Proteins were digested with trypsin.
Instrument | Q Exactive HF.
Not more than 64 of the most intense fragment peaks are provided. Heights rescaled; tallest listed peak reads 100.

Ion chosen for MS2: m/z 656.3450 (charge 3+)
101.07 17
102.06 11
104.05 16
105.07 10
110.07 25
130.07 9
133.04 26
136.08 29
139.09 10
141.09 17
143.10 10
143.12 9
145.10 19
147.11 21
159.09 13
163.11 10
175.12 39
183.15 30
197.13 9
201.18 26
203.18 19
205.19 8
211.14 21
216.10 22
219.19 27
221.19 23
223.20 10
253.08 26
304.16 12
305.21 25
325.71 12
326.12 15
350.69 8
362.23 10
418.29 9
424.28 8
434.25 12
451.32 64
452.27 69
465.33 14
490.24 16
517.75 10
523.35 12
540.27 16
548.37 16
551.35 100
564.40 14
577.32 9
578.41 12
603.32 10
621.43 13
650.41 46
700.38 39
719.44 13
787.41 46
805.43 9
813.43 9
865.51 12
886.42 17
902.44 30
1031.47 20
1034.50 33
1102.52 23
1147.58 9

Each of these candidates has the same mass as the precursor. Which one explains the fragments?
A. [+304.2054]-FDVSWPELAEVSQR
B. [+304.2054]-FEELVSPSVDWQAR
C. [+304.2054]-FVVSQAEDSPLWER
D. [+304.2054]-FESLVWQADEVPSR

C, peptide [+304.2054]-FVVSQAEDSPLWER. Tally of matched b and y ions: 2 for A, 2 for B, 14 for C and 2 for D.

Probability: 99%
Peaks accounted for: 101.07 = imm(Q); 102.06 = imm(E); 159.09 = imm(W); 175.12 = y1; 304.16 = y2; 350.69 = y5^2; 424.28 = a1; 452.27 = b1; 490.24 = y3; 523.35 = a2; 551.35 = b2; 603.32 = y4; 650.41 = b3; 700.38 = y5; 719.44 = b4-H2O; 787.41 = y6; 865.51 = b5; 902.44 = y7; 1031.47 = y8; 1102.52 = y9